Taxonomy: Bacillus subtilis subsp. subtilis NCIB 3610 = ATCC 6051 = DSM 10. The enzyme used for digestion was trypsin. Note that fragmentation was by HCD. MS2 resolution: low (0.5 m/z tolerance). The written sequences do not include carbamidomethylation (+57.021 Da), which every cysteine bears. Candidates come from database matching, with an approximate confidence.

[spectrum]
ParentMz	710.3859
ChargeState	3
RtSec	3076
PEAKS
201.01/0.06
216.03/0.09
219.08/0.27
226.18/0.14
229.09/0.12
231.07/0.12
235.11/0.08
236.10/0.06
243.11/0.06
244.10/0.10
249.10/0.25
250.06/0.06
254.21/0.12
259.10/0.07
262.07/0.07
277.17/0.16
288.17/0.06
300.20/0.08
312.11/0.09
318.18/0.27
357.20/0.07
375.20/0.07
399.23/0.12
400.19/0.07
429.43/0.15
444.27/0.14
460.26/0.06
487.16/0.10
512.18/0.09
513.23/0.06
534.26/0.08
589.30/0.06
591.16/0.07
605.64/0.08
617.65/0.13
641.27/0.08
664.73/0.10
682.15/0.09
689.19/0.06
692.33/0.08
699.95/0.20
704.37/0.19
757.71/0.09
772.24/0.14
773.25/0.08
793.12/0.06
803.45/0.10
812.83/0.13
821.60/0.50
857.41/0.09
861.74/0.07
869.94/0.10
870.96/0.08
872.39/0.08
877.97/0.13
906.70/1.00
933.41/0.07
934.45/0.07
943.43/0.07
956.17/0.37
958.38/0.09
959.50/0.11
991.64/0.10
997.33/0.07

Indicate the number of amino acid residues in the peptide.
20 amino acid residues.

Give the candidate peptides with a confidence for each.
M(ox)AVGLGADVTIIDLNADRLR
Probability: 99%

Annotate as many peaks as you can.
201.01 (b2-18), 219.08 (b2), 288.17 (y2), 300.20 (b3-18), 318.18 (b3), 357.20 (b4-18), 375.20 (b4), 429.43 (y7^2), 444.27 (y3), 460.26 (a5), 699.95 (y12^2), 757.71 (y13^2), 793.12 (y14^2), 821.60 (y15^2), 857.41 (y7), 877.97 (y16^2), 906.70 (y17^2), 956.17 (y18^2), 991.64 (y19^2)

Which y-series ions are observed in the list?
y2, y3, y7, y12, y13, y14, y15, y16, y17, y18 and y19.